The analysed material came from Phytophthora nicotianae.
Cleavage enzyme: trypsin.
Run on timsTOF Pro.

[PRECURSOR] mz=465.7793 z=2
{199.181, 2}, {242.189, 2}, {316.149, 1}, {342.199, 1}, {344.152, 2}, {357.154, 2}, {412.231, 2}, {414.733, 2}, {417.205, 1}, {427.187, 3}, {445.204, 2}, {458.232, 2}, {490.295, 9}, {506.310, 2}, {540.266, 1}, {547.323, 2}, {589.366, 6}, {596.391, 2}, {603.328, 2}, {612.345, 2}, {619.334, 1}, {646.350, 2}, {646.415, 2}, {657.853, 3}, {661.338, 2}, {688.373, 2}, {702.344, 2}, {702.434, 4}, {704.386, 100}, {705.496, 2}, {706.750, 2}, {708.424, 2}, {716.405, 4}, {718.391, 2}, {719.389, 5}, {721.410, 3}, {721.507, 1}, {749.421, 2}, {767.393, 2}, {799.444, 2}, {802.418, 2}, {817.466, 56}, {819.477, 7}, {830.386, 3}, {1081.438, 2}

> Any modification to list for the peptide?
The answer is no.

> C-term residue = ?
Lysine, symbol K.

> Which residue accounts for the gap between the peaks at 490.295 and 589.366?
Taking the difference yields 99.071, in agreement with valine (V), residue mass 99.068.

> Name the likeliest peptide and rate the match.
1. LLDVETLK (probable, 95%)

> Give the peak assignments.
199.181 (a2), 242.189 (y2-H2O), 342.199 (b3), 490.295 (y4), 589.366 (y5), 704.386 (y6), 799.444 (y7-H2O), 817.466 (y7)

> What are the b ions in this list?
b3.